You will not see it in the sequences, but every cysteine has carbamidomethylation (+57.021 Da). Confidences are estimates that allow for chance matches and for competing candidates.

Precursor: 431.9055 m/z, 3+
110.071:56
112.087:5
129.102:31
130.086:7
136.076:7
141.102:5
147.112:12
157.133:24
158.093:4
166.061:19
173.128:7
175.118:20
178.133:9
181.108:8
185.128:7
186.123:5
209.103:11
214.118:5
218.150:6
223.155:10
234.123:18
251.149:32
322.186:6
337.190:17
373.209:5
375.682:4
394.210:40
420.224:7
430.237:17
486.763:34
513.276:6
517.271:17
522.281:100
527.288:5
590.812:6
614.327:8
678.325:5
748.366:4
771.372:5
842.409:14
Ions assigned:
110.071,H immonium
112.087,R-NH3 immonium
157.133,int(AI-CO)
158.093,y1-NH3
175.118,y1
181.108,int(HA-CO)
185.128,int(AI)
209.103,int(HA)
223.155,a2
251.149,b2
322.186,b3
337.190,y6(2+)
394.210,y11(3+)
486.763,y9(2+)
513.276,y10-H2O(2+)
517.271,y5
522.281,y10(2+)
590.812,y11(2+)
771.372,y7-NH3
842.409,y8-NH3
Top candidate: LHAIADRPSGTR
ID confidence: almost certain
Mods: none | Theoretical neutral mass: 1292.6949 Da | Precursor mass error: -0.2 ppm | Explained intensity: 69% | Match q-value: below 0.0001 | Protein match: Uncharacterized protein (MEDL_52390, A0A8S3U9A4) | Taxon: Mytilus edulis | Precursor neutral mass: 1292.695 Da

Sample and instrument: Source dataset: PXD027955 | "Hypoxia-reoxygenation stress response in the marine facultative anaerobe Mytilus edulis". Species of origin: Mytilus edulis. Recorded for this sample: material: digestive gland mitochondria; extract: phosphoprotein enrichment; treatment: hypoxia-reoxygenation (10 min anoxia, 15 min reoxygenation). Peptides were produced with trypsin as the protease. The instrument in this experiment was Q Exactive.